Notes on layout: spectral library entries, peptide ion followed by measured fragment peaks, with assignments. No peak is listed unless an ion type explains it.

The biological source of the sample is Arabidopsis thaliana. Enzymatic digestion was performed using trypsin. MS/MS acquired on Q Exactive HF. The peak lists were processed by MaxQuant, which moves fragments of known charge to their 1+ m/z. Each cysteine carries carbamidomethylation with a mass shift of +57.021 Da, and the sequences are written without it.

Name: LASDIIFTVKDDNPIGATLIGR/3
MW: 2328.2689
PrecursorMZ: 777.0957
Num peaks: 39
173.128 7 int. TV-CO
175.121 7 y1
185.128 22 b2
187.144 13 int. TL-CO
199.181 5 int. II-CO
201.124 7 int. TV
215.139 6 int. TL
227.176 5 int. II
229.117 6 int. DI
232.140 8 y2
272.162 5 b3
316.150 10 int. SDI
345.226 6 y3
369.179 5 b4-H2O
387.188 29 b4
429.236 5 int. SDII
472.276 17 a5
482.263 5 b5-H2O
500.271 20 b5
559.357 11 y5
613.357 5 b6
630.397 11 y6
687.416 100 y7
800.502 17 y8
897.553 53 y9
906.497 8 y17-H2O²⁺
972.047 7 y18²⁺
1011.594 7 y10
1029.563 7 y19²⁺
1126.617 10 y11
1241.651 18 y12
1369.743 32 y13
1432.736 10 b13
1468.810 13 y14
1569.861 21 y15
1716.927 57 y16
1830.013 55 y17
2145.158 44 y20
2216.202 11 y21
ID confidence: very strong, 99%

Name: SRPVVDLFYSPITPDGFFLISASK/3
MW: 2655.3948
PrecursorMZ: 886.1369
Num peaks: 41
183.149 10 int. PI-CO
185.092 3 int. SP
211.144 9 int. PI
213.087 2 int. PD
215.139 3 int. IT
234.145 3 y2
251.103 2 int. YS
270.110 2 int. PDG
294.181 4 int. PIT-H2O
298.176 2 int. SPI
312.191 20 int. PIT
392.213 10 y4
399.224 4 int. SPIT
411.224 2 int. PVVD
417.176 2 int. PDGF
505.298 6 y5
618.382 4 y6
622.329 3 b11-H2O²⁺
654.357 14 b6
677.329 7 int. PDGFFL
765.453 5 y7
767.441 24 b7
914.509 44 b8
969.540 11 y9
1049.576 7 a9
1077.574 27 b9
1084.566 8 y10
1136.607 11 a10
1146.593 28 b10-H2O
1164.605 60 b10
1181.619 100 y11
1261.653 7 b11
1282.665 41 y12
1346.744 5 a12
1374.740 11 b12
1395.750 5 y13
1457.777 5 b13-H2O
1474.790 10 y14-H2O
1475.788 12 b13
1492.804 33 y14
1579.830 12 y15
ID confidence: very strong, 99%

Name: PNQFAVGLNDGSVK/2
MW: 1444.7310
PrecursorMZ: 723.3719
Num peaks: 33
101.071 5 Q immonium
120.081 12 F immonium
129.103 12 y1-H2O
130.086 7 y1-NH3
147.113 17 y1
184.108 11 a2
195.077 6 b2-NH3
212.103 63 b2
243.109 15 int. NQ
246.181 5 y2
312.167 10 a3
323.134 9 b3-NH3
340.161 78 b3
390.177 4 int. NQF
390.234 24 y4
459.238 9 a4
470.204 18 b4-NH3
487.231 26 b4
505.260 7 y5
530.271 7 a5
541.241 15 b5-NH3
558.268 26 b5
608.818 5 y12-H2O²⁺
619.304 19 y6
640.303 5 b6-NH3
657.335 13 b6
732.386 8 y7
789.411 100 y8
888.480 60 y9
959.516 75 y10
1106.582 58 y11
1217.609 14 y12-NH3
1234.637 22 y12
ID confidence: very strong, 99%